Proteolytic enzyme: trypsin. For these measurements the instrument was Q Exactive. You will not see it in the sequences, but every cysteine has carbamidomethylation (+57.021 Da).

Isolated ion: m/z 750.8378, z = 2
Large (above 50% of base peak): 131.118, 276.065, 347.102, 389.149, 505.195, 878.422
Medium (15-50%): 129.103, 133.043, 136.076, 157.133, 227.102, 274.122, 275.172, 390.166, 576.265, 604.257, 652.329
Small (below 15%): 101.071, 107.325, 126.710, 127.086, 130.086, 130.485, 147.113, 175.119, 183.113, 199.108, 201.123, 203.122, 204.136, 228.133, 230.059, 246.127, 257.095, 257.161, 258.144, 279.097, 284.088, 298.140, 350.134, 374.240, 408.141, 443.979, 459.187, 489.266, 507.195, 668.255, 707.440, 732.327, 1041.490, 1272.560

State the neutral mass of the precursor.
(m/z − 1.00728) × 2 = 1499.661 Da.

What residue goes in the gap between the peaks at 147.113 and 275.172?
The peaks are 128.059 apart, matching glutamine (Q) with residue mass 128.059.

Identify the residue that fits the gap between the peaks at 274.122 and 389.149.
Here the gap is 115.027, a match for aspartate (D) with its residue mass of 115.027.

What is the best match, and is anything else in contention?
LCDAYPEYDVQK
Reliability: 0.99
Alternative assignments: none found

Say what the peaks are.
internal-PEYD at 505.20, y7 at 878.42, internal-CDA at 347.10, b3 at 389.15, imm. Y at 136.08, internal-PEYDV at 604.26, internal-YPE at 390.17, y1-H2O at 129.10, b2 at 274.12, y5 at 652.33, y2 at 275.17, imm. C(cam) at 133.04, y2-NH3 at 258.14, y4 at 489.27, y8 at 1041.49, y3 at 374.24, y2-H2O at 257.16, y1 at 147.11, internal-DAY at 350.13, imm. Q at 101.07, y1-NH3 at 130.09, a2 at 246.13, internal-EYD at 408.14